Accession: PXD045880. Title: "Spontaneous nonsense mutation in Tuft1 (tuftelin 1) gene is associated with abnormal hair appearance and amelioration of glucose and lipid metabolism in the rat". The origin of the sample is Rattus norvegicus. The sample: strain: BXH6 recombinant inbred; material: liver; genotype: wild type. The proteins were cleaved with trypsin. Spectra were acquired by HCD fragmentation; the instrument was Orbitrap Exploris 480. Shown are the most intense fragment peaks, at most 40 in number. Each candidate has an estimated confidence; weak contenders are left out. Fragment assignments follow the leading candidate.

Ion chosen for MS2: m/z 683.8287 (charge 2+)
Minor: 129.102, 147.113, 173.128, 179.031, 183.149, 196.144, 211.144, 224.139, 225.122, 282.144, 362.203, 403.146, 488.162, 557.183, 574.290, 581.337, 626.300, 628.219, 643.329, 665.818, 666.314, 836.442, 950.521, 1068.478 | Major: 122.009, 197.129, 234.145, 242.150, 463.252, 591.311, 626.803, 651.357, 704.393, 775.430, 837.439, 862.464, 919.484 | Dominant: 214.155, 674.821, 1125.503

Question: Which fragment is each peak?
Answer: 147.113 y1, 234.145 y2, 362.203 y3, 463.252 y4, 591.311 y5, 704.393 y6, 775.430 y7, 862.464 y8, 919.484 y9, 1068.478 y10, 1125.503 y11, 242.150 b2, 129.102 y1-H2O, 224.139 b2-H2O, 225.122 b2-NH3, 282.144 b3-NH3, 488.162 b5-NH3, 214.155 a2, 674.821 precursor-H2O++

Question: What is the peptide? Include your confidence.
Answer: {"QLGC(mmts)GSALQTQSK": "very strong, 99%"}

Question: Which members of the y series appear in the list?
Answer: y1, y2, y3, y4, y5, y6, y7, y8, y9, y10 and y11.